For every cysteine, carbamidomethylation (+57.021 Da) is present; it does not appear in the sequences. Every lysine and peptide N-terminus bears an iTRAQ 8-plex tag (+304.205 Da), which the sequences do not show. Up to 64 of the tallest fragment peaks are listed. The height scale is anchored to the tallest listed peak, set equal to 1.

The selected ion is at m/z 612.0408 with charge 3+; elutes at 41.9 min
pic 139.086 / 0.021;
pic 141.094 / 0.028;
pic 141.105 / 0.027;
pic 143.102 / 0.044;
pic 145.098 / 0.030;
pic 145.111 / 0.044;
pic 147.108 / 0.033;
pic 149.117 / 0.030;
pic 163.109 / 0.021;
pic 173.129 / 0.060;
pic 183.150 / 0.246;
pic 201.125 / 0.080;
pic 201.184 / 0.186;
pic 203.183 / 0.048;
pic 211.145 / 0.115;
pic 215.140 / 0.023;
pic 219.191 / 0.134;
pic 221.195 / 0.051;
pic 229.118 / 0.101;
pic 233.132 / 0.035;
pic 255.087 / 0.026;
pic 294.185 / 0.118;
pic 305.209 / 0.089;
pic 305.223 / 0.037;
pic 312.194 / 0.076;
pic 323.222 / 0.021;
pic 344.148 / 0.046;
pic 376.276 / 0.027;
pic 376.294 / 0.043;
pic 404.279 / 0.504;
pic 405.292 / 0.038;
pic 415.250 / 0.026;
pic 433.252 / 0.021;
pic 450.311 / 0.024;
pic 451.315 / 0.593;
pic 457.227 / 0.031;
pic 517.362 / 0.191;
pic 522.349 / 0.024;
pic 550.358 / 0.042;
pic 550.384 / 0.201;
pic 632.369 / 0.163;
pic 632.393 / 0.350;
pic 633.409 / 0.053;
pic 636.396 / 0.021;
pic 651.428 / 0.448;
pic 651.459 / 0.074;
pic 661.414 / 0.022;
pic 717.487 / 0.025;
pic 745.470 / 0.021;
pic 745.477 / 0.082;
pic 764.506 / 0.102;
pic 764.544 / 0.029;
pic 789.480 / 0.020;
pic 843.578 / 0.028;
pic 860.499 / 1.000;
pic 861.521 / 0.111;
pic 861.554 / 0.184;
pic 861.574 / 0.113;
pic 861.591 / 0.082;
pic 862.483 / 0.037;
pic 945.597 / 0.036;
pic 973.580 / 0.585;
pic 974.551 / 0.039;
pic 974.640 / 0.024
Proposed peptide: VIDLDLPITVK - secure, 99%
Mods: only the fixed ones
Monoisotopic mass: 1833.1437 Da
Mass error: -23.5 ppm
Cleavages seen: 10 of 10
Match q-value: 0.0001
Precursor neutral mass: 1833.101 Da
Residues the ladder does not order: none
Assigned peaks:
pic 139.086 / 0.021 = n/a;
pic 141.094 / 0.028 = n/a;
pic 141.105 / 0.027 = n/a;
pic 143.102 / 0.044 = n/a;
pic 145.098 / 0.030 = n/a;
pic 145.111 / 0.044 = n/a;
pic 147.108 / 0.033 = n/a;
pic 149.117 / 0.030 = n/a;
pic 163.109 / 0.021 = n/a;
pic 173.129 / 0.060 = n/a;
pic 183.150 / 0.246 = n/a;
pic 201.125 / 0.080 = n/a;
pic 201.184 / 0.186 = n/a;
pic 203.183 / 0.048 = n/a;
pic 211.145 / 0.115 = n/a;
pic 215.140 / 0.023 = int IT;
pic 219.191 / 0.134 = n/a;
pic 221.195 / 0.051 = n/a;
pic 229.118 / 0.101 = int ID;
pic 233.132 / 0.035 = n/a;
pic 255.087 / 0.026 = n/a;
pic 294.185 / 0.118 = n/a;
pic 305.209 / 0.089 = whole tag;
pic 305.223 / 0.037 = n/a;
pic 312.194 / 0.076 = n/a;
pic 323.222 / 0.021 = n/a;
pic 344.148 / 0.046 = n/a;
pic 376.276 / 0.027 = n/a;
pic 376.294 / 0.043 = n/a;
pic 404.279 / 0.504 = b1;
pic 405.292 / 0.038 = n/a;
pic 415.250 / 0.026 = n/a;
pic 433.252 / 0.021 = n/a;
pic 450.311 / 0.024 = n/a;
pic 451.315 / 0.593 = y1;
pic 457.227 / 0.031 = int IDLD;
pic 517.362 / 0.191 = b2;
pic 522.349 / 0.024 = n/a;
pic 550.358 / 0.042 = n/a;
pic 550.384 / 0.201 = y2;
pic 632.369 / 0.163 = n/a;
pic 632.393 / 0.350 = b3;
pic 633.409 / 0.053 = y3-H2O;
pic 636.396 / 0.021 = n/a;
pic 651.428 / 0.448 = y3;
pic 651.459 / 0.074 = n/a;
pic 661.414 / 0.022 = n/a;
pic 717.487 / 0.025 = n/a;
pic 745.470 / 0.021 = n/a;
pic 745.477 / 0.082 = b4;
pic 764.506 / 0.102 = y4;
pic 764.544 / 0.029 = n/a;
pic 789.480 / 0.020 = n/a;
pic 843.578 / 0.028 = n/a;
pic 860.499 / 1.000 = b5;
pic 861.521 / 0.111 = n/a;
pic 861.554 / 0.184 = n/a;
pic 861.574 / 0.113 = y5;
pic 861.591 / 0.082 = n/a;
pic 862.483 / 0.037 = n/a;
pic 945.597 / 0.036 = n/a;
pic 973.580 / 0.585 = b6;
pic 974.551 / 0.039 = n/a;
pic 974.640 / 0.024 = y6

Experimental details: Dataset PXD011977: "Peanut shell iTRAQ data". Species sampled: Arachis hypogaea. Cleaved with trypsin. The instrument in this experiment was TripleTOF 5600.